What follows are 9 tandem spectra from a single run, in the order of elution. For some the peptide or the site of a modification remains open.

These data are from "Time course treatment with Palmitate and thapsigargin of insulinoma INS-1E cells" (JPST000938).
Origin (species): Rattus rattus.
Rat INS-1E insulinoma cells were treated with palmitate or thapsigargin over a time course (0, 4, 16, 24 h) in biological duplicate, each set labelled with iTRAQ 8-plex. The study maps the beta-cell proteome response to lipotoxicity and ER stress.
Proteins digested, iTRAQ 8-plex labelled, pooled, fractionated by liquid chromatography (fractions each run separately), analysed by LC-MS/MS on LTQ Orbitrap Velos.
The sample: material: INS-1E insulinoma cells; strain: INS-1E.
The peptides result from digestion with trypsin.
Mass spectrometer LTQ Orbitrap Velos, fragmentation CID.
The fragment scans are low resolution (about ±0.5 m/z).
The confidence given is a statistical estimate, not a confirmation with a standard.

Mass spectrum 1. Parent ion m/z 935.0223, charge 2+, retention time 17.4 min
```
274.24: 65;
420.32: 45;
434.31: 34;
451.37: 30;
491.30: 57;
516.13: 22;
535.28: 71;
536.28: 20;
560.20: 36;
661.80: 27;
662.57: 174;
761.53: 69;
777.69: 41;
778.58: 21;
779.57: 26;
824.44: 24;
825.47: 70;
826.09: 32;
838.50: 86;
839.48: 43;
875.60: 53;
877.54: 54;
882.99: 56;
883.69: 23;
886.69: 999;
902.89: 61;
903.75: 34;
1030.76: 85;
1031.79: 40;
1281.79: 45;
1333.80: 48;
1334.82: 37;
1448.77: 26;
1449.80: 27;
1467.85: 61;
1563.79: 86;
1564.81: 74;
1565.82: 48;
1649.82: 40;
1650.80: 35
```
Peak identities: [(420.32, "b1"), (434.31, "y1-NH3"), (451.37, "y1"), (535.28, "b2"), (536.28, "b2 iso1"), (838.50, "b5"), (839.48, "b5 iso1"), (883.69, "y2"), (1030.76, "y3"), (1031.79, "y3 iso1"), (1333.80, "y6"), (1334.82, "y6 iso1"), (1448.77, "y7"), (1449.80, "y7 iso1")]
Hits:
1. (itraq8)-DDSTDFK(itraq8)K(itraq8) at M+1 [more likely than not]
Neutral mass: 1868.030 Da (M+1 peak)

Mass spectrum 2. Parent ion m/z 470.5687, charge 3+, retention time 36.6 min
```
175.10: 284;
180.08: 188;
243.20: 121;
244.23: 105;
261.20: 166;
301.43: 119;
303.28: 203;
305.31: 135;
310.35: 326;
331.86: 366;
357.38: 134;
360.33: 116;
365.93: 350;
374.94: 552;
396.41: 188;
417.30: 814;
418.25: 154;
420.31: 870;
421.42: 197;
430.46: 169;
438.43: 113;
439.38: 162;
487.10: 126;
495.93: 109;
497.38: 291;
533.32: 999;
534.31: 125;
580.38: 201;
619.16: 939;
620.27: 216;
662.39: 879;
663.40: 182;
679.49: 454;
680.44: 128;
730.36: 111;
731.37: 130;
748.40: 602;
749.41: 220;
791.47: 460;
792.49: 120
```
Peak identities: [(175.10, "y1"), (303.28, "y2"), (310.35, "y4 2+"), (374.94, "y5 2+"), (396.41, "b4 2+"), (417.30, "y3"), (418.25, "y3 iso1"), (420.31, "b1"), (421.42, "b1 iso1"), (439.38, "y6 2+"), (495.93, "y7 2+"), (497.38, "b5 2+"), (533.32, "b2"), (534.31, "b2 iso1"), (662.39, "b3"), (663.40, "b3 iso1"), (730.36, "y5-H2O"), (731.37, "y5-NH3"), (748.40, "y5"), (749.41, "y5 iso1"), (791.47, "b4"), (792.49, "b4 iso1")]
Hits:
1. (itraq8)-DLEEW(ox)NQR [highly likely]
Modifications: an iTRAQ 8-plex tag on the N-terminus and oxidation on W5; Monoisotopic mass: 1408.6890 Da; Cleavages seen: 7 of 7; Neutral mass: 1408.684 Da

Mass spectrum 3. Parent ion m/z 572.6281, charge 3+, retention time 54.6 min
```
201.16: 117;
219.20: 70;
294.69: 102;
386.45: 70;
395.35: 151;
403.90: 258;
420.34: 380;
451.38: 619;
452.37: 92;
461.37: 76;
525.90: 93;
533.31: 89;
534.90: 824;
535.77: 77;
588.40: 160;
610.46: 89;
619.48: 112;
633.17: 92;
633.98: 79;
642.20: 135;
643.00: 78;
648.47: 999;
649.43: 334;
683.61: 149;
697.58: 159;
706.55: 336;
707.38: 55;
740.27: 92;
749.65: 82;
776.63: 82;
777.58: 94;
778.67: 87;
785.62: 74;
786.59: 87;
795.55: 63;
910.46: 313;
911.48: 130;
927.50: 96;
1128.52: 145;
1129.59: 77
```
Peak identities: [(294.69, "y2 2+"), (395.35, "y6 3+"), (403.90, "y3 2+"), (420.34, "b1"), (451.38, "y1"), (452.37, "y1 iso1"), (461.37, "y4 2+"), (525.90, "y5-H2O 2+"), (533.31, "b2"), (534.90, "y5 2+"), (588.40, "y2"), (633.17, "b7 2+"), (648.47, "b3"), (649.43, "b3 iso1"), (795.55, "b4"), (910.46, "b5"), (911.48, "b5 iso1"), (1128.52, "b6"), (1129.59, "b6 iso1")]
Hits:
1. (itraq8)-DLDFDW(diox)HK(itraq8) [highly likely]
Modifications: an iTRAQ 8-plex tag on the N-terminus, dioxidation on W6 and an iTRAQ 8-plex tag on K8; Monoisotopic mass: 1714.8776 Da; Cleavages seen: 7 of 7; Neutral mass: 1714.862 Da

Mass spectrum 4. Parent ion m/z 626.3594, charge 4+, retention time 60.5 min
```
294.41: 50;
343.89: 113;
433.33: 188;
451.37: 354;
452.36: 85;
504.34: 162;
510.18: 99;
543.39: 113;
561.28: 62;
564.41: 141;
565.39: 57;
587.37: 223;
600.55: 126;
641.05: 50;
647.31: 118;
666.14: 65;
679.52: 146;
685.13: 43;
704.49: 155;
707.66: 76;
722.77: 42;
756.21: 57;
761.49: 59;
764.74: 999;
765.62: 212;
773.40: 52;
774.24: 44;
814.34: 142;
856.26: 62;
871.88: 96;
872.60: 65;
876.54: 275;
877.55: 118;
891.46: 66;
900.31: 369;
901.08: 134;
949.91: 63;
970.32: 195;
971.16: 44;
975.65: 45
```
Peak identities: [(433.33, "b1"), (451.37, "y1"), (452.36, "y1 iso1"), (504.34, "b2"), (510.18, "y11 3+"), (543.39, "y12 3+"), (564.41, "y2"), (565.39, "y2 iso1"), (600.55, "y14 3+"), (666.14, "y9 2+"), (679.52, "y3"), (704.49, "b4"), (707.66, "y10 2+"), (761.49, "b5"), (764.74, "y11 2+"), (814.34, "y12 2+"), (856.26, "b14 2+"), (871.88, "y13 2+"), (876.54, "b6"), (877.55, "b6 iso1"), (900.31, "y14 2+"), (970.32, "b16 2+"), (975.65, "b7")]
Hits:
1. (itraq8)-QATVGDVNT(-h2o)DRPGLLDLK(itraq8) [about even]
2. (itraq8)-QATVGDVNTD(-h2o)RPGLLDLK(itraq8) [less likely]
Neutral mass: 2501.408 Da

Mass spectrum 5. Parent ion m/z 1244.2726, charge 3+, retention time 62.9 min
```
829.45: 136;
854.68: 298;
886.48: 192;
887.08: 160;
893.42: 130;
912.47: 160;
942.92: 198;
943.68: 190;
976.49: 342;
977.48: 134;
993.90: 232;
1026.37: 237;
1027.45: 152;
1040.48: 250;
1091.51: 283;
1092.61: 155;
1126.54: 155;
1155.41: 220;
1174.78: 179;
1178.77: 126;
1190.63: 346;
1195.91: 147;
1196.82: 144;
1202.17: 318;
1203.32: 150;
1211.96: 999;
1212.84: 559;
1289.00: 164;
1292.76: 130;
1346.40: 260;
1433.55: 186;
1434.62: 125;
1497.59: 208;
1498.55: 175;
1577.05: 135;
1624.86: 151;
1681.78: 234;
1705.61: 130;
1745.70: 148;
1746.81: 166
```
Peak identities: [(886.48, "b10 2+"), (942.92, "b11 2+"), (1040.48, "y8"), (1155.41, "y9"), (1174.78, "b15 2+"), (1178.77, "b5"), (1289.00, "b17 2+"), (1292.76, "b6"), (1346.40, "b18 2+"), (1497.59, "y12"), (1498.55, "y12 iso1"), (1624.86, "b9"), (1745.70, "y14"), (1746.81, "y14 iso1")]
Hits:
1. (itraq8)-LK(itraq8)EAQNTC(cam)AM(ox)LTTFNEVDMSNIQEM(diox)R [less likely]
2. (itraq8)-LK(itraq8)EAQNTC(cam)AM(ox)LTTFNEVDM(diox)SNIQEMR [less likely]
Neutral mass: 3729.796 Da

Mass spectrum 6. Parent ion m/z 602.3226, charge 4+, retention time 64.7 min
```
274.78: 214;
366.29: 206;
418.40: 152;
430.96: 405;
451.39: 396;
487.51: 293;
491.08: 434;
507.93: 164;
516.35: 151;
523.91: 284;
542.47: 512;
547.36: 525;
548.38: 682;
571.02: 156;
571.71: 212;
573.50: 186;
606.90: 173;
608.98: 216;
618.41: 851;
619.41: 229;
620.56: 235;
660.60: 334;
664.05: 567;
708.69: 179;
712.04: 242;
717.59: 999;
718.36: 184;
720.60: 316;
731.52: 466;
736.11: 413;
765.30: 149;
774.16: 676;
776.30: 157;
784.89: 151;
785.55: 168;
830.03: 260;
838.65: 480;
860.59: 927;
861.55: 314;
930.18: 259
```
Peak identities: [(366.29, "b4 2+"), (418.40, "b1"), (451.39, "y1"), (487.51, "b6 2+"), (547.36, "b2"), (548.38, "y2"), (608.98, "b8 2+"), (618.41, "b3"), (619.41, "b3 iso1"), (660.60, "y8 2+"), (664.05, "y14 3+"), (717.59, "y9 2+"), (731.52, "b4"), (774.16, "y10 2+"), (785.55, "y4-NH3"), (838.65, "y11 2+"), (860.59, "b5"), (861.55, "b5 iso1"), (930.18, "b13 2+")]
Hits:
1. (itraq8)-LEALELNEC(cam)IDH(ox)TPK(itraq8) [more likely than not]
Neutral mass: 2405.261 Da

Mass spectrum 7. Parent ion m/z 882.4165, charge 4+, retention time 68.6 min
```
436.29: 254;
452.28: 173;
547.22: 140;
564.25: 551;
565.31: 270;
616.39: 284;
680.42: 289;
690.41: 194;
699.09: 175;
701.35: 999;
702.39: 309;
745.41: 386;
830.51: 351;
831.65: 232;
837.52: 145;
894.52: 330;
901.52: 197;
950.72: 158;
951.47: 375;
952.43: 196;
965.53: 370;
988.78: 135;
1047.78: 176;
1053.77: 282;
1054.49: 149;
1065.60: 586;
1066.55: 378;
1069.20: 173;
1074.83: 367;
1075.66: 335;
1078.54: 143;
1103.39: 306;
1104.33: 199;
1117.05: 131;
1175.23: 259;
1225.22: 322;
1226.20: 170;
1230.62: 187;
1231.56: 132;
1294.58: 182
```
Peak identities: [(436.29, "y3"), (452.28, "b1"), (547.22, "y4-NH3 or b2-H2O"), (564.25, "y4"), (680.42, "b3"), (699.09, "y10 2+"), (701.35, "y5"), (702.39, "y5 iso1"), (745.41, "y14 3+"), (894.52, "b5"), (951.47, "y7"), (952.43, "y7 iso1"), (965.53, "b6"), (1065.60, "y8"), (1066.55, "y8 iso1"), (1078.54, "b7"), (1117.05, "y14 2+"), (1175.23, "b14 2+"), (1225.22, "y16 2+"), (1294.58, "b9")]
Hits:
1. (itraq8)-M(ox)IDVDALTDK(itraq8)EC(cam)DW(diox)LNSYHQTC(cam)R [highly likely]
Modifications: an iTRAQ 8-plex tag on the N-terminus, oxidation on M1, an iTRAQ 8-plex tag on K10, carbamidomethylation on C12, dioxidation on W14 and carbamidomethylation on C22; Monoisotopic mass: 3525.6424 Da; Cleavages seen: 13 of 22; Neutral mass: 3525.637 Da

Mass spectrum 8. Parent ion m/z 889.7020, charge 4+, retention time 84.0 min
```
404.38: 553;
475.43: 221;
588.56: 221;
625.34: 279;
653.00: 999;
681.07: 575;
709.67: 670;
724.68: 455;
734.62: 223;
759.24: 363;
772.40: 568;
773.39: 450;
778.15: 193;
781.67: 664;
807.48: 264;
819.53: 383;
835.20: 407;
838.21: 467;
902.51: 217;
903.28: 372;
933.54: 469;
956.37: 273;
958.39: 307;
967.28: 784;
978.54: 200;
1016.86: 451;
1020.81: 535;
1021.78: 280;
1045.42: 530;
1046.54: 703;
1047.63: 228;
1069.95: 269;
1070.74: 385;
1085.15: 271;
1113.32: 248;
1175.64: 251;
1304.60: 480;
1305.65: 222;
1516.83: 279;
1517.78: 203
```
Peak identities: [(404.38, "b1"), (475.43, "b2"), (588.56, "b10 2+"), (681.07, "y14 3+"), (734.62, "y9 2+"), (759.24, "b13 2+"), (778.15, "y10 2+"), (819.53, "b6"), (835.20, "y11 2+"), (933.54, "b8"), (956.37, "y13 2+ or y22 3+"), (978.54, "y7"), (1020.81, "y14 2+"), (1045.42, "b18 2+"), (1046.54, "b9"), (1047.63, "b9 iso1"), (1069.95, "y15 2+"), (1175.64, "b10"), (1304.60, "b11"), (1305.65, "b11 iso1"), (1516.83, "b13"), (1517.78, "b13 iso1")]
Hits:
1. (itraq8)-VAGTGEGGLEELVEELNSGK(itraq8)VM(diox)YAFC(cam)R [highly likely]
Modifications: an iTRAQ 8-plex tag on the N-terminus, an iTRAQ 8-plex tag on K20, dioxidation on M22 and carbamidomethylation on C26; Monoisotopic mass: 3554.7846 Da; Cleavages seen: 13 of 26; Neutral mass: 3554.779 Da

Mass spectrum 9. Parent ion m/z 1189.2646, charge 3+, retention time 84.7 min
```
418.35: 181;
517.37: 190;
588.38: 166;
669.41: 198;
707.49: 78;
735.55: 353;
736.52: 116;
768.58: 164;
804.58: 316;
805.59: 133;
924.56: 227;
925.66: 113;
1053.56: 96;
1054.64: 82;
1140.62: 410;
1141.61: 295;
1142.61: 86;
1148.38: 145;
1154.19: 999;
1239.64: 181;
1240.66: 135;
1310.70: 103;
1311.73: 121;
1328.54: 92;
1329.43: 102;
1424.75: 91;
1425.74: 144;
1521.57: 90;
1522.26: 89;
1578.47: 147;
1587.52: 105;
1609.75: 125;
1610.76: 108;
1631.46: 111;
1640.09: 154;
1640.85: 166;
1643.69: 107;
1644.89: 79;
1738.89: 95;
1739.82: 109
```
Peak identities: [(418.35, "b1"), (517.37, "b2"), (588.38, "b3"), (669.41, "y5"), (707.49, "a4"), (735.55, "b4"), (736.52, "b4 iso1"), (768.58, "y6"), (804.58, "y23 3+"), (924.56, "y8"), (925.66, "y8 iso1"), (1053.56, "y9"), (1054.64, "y9 iso1"), (1140.62, "y10"), (1141.61, "y10 iso1"), (1239.64, "y11"), (1240.66, "y11 iso1"), (1310.70, "y12"), (1311.73, "b9-H2O"), (1424.75, "y13"), (1609.75, "y15"), (1610.76, "y15 iso1"), (1640.09, "b28 2+"), (1738.89, "y16"), (1739.82, "y16 iso1")]
Hits:
1. (itraq8)-LVAFC(cam)P(ox)FSSSQVALENANAVSEGVVHEDLR [more likely than not]
Neutral mass: 3564.772 Da